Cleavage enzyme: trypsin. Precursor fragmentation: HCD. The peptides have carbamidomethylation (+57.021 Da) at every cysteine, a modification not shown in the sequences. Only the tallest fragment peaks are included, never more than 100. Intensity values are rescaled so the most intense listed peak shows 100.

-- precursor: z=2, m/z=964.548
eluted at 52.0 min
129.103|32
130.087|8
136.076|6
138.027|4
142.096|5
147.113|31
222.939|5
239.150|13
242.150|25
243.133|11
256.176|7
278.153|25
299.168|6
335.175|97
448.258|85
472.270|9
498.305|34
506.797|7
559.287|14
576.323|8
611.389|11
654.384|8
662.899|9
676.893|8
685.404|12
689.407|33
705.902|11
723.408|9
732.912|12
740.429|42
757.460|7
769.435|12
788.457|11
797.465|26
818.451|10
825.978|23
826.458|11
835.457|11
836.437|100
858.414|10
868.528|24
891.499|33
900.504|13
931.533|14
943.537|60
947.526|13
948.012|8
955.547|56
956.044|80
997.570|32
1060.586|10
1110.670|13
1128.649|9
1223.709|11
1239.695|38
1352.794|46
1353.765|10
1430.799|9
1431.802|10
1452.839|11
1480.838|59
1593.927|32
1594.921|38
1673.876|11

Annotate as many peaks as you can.
* 147.113 = y1
* 278.153 = y2
* 335.175 = y3
* 448.258 = y4
* 576.323 = y5
* 689.407 = y6
* 818.451 = y7
* 931.533 = y8
* 1060.586 = y9
* 1430.799 = y12
* 256.176 = b2
* 498.305 = b4
* 611.389 = b5
* 740.429 = b6
* 868.528 = b7
* 997.570 = b8
* 1239.695 = b10
* 1352.794 = b11
* 676.893 = b11++
* 1480.838 = b12
* 1593.927 = b13
* 797.465 = b13++
* 825.978 = b14++
* 891.499 = b15++
* 129.103 = y1-H2O
* 130.087 = y1-NH3
* 559.287 = y5-NH3
* 239.150 = b2-NH3
* 723.408 = b6-NH3
* 788.457 = b13-H2O++
* 1452.839 = a12
* 955.547 = precursor-H2O++
* 956.044 = precursor-NH3++
* 242.150 = int(LQ)
* 243.133 = int(LE)
* 1431.802 = y12 isotope
* 1594.921 = b13 isotope

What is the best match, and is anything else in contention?
VRLELEKELELQIGMK
Probability: 99%

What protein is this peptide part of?
RUN and FYVE domain-containing protein 1 (RUFY1, Q96T51), residues 413 to 428.

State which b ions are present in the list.
b2, b4, b5, b6, b7, b8, b10, b11, b12, b13, b14 and b15.

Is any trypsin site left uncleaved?
2 found, after R2 and K7.

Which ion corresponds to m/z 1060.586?
For m/z 1060.586, the assignment is y9: the last 9 residues (ELELQIGMK), charge 1+.